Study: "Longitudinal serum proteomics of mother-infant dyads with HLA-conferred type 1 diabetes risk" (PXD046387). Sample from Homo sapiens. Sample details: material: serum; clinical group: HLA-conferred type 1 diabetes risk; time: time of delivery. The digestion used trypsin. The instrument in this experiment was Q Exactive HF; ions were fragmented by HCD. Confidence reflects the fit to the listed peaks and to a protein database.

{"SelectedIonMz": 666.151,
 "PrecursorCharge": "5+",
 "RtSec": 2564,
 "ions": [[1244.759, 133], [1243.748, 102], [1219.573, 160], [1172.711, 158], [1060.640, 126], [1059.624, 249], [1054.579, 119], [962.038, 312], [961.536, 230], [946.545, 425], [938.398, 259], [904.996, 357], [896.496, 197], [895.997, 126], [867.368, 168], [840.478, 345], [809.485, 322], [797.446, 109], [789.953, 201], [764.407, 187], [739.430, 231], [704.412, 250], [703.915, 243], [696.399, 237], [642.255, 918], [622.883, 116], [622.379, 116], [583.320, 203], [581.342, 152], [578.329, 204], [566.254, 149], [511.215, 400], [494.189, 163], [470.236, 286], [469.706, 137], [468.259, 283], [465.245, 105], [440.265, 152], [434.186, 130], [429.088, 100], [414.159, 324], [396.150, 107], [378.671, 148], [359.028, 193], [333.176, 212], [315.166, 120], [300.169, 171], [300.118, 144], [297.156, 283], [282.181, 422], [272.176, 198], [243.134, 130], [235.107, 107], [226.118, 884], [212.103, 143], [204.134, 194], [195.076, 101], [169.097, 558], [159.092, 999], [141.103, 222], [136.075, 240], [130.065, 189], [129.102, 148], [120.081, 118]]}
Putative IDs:
- NPSDPMPQAPALWIETTAYALLHLLLHEGK [firm]
Molecular formula: C153H236N38O43S
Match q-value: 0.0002
Neutral mass: 3325.719 Da
Residues whose order the peaks leave open: N1-P2, S3-D4, P7-Q8, P10-L12, G29-K30
What each peak is:
W immonium: 159.092
b6: 642.255
internal-PQ: 226.118
internal-AP: 169.097
y8: 946.545
internal-PAL: 282.181
b5: 511.215
y16++: 904.996
y15++: 840.478
b4: 414.159
y7: 809.485
y17++ 13C: 962.038
y4: 470.236
internal-PALW: 468.259
internal-PQA: 297.156
b9: 938.398
y12++ 13C: 704.412
y9: 1059.624
y12++: 703.915
Y immonium: 136.075
y6: 696.399
y13++: 739.430
y17++: 961.536
internal-AP-CO: 141.103
y3: 333.176
internal-PQAPAL: 578.329
y5: 583.320
y14++: 789.953
internal-LW-CO: 272.176
y16-H2O++ 13C: 896.496
y2: 204.134
internal-LW: 300.169
b8: 867.368
b5-NH3: 494.189
b12: 1219.573
y10: 1172.711
internal-PALWI: 581.342
y1-H2O: 129.102
internal-PSD: 300.118
b2: 212.103
y11 13C: 1244.759
internal-IE: 243.134
y16-H2O++: 895.997
y3-H2O: 315.166
y18++: 1054.579
y11++ 13C: 622.883
y11++: 622.379
internal-AY: 235.107
b4-H2O: 396.150
internal-PQAPA: 465.245
y11: 1243.748
b2-NH3: 195.076